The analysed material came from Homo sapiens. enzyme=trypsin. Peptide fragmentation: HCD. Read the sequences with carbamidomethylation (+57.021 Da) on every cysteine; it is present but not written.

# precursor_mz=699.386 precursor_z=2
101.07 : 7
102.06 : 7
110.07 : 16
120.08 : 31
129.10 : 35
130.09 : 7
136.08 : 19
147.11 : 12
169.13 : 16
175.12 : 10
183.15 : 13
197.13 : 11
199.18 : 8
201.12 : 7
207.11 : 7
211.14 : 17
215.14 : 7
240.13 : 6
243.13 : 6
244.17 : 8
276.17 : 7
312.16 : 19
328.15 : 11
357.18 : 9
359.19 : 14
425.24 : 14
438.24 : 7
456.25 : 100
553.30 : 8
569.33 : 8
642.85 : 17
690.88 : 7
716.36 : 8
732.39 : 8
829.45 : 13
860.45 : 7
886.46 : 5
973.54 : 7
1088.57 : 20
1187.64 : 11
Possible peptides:
* LPVDLQYLPPDK (very high)
Mods: none
Molecular formula: C66H104N14O19
Theoretical neutral mass: 1396.7602 Da
Matched intensity: 75%
Protein: Protein HGH1 homolog (HGH1, Q9BTY7)
Residues: 266-277
Taxon: Homo sapiens
Order taken from the database: P10-D11
Assigned peaks:
147.11  y1
359.19  y3
456.25  y4
569.33  y5
732.39  y6
860.45  y7
973.54  y8
1088.57  y9
1187.64  y10
642.85  y11(2+)
211.14  b2
425.24  b4
829.45  b7
129.10  y1-H2O
130.09  y1-NH3
438.24  y4-H2O
183.15  a2
690.88  precursor-NH3(2+)
169.13  int PV-CO
197.13  int PV
312.16  int PVD
357.18  int DLQ
553.30  int PVDLQ
716.36  int PVDLQY
101.07  Imm-Q
136.08  Imm-Y